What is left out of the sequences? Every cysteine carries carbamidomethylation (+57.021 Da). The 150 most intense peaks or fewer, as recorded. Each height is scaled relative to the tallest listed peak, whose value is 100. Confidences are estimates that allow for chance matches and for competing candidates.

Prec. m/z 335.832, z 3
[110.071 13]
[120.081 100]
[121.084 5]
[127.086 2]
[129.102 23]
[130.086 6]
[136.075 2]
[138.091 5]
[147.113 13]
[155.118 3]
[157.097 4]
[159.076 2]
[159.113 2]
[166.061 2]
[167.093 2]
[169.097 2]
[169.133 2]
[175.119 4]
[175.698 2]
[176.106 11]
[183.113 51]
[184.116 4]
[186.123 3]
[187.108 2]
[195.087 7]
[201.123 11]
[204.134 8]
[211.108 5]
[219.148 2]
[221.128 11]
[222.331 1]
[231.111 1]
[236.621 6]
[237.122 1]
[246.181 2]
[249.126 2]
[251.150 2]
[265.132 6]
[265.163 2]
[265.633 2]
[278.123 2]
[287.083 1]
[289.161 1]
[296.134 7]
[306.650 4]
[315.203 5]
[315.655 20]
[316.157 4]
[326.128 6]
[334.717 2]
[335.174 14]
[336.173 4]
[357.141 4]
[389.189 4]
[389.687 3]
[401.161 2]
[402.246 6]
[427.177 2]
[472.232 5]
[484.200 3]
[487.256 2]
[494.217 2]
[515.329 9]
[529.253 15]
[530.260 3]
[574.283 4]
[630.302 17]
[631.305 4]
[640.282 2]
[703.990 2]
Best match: EVFTGHMGK
How sure: firm, 99%
Elemental formula: C44H68N12O13S | Backbone bonds with an ion: 6 of 8 | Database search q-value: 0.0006 | Termini: one end was not made by the enzyme | Order not shown by the fragments: E1-V2, H6-M7
Fragment ions: 147.113 (y1); 204.134 (y2); 472.232 (y4); 236.621 (y4++); 529.253 (y5); 265.132 (y5++); 630.302 (y6); 315.655 (y6++); 389.189 (y7++); 129.102 (y1-H2O); 130.086 (y1-NH3); 186.123 (y2-H2O); 187.108 (y2-NH3); 306.650 (y6-H2O++); 211.108 (b2-H2O); 201.123 (a2); 159.076 (int(TG)); 167.093 (int(GH-CO)); 195.087 (int(GH)); 278.123 (int(TGH-H2O)); 296.134 (int(TGH)); 326.128 (int(GHM)); 427.177 (int(TGHM)); 110.071 (imm H); 120.081 (imm F); 121.084 (imm F M+1); 237.122 (y4++ M+1); 265.633 (y5++ M+1); 316.157 (y6++ M+1); 389.687 (y7++ M+1); 530.260 (y5 M+1); 631.305 (y6 M+1)

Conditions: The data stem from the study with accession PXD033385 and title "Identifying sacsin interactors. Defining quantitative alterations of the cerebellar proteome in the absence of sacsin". Species in the dataset: Homo sapiens and Mus musculus. Recorded for this sample: strain: C57BL/6; material: cerebellum; genotype: Sacs knockout; extract: whole tissue lysate (8 M urea); method: Orbitrap Exploris 480. Digestion: trypsin. Note that fragmentation was by HCD.